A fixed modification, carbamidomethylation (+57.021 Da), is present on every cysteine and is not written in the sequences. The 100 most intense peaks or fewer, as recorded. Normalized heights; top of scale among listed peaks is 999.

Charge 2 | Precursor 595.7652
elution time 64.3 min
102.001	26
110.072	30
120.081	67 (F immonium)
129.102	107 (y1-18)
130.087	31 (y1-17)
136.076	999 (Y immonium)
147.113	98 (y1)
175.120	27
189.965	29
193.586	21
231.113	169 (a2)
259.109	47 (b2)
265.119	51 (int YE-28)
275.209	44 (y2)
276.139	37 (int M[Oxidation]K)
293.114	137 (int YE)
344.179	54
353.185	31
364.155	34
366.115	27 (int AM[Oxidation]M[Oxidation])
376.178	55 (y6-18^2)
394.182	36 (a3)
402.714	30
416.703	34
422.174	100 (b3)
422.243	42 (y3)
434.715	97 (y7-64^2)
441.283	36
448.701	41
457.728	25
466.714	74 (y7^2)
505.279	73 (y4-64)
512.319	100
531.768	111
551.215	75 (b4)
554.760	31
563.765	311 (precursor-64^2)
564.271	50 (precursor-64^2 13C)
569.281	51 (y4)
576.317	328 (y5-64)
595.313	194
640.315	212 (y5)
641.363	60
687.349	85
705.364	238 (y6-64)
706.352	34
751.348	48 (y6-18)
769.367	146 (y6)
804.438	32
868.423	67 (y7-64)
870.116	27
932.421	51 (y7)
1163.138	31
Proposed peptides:
#1 [Gln->pyro-Glu]-QFYEAM[Oxidation]M[Oxidation]KK (99%)
Calculated mass: 1189.5148 Da
Error: +0.9 ppm
Source protein: Holocytochrome-c1 synthase (CYT2, Q00873)
Residues: 85-93
Taxon: Saccharomyces cerevisiae
Precursor neutral mass: 1189.516 Da

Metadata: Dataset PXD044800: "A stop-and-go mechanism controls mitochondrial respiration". Source species: Saccharomyces cerevisiae. Sample conditions: material: mitochondria. The protein sample was treated with trypsin for digestion. Analysis was carried out on Orbitrap Exploris 480.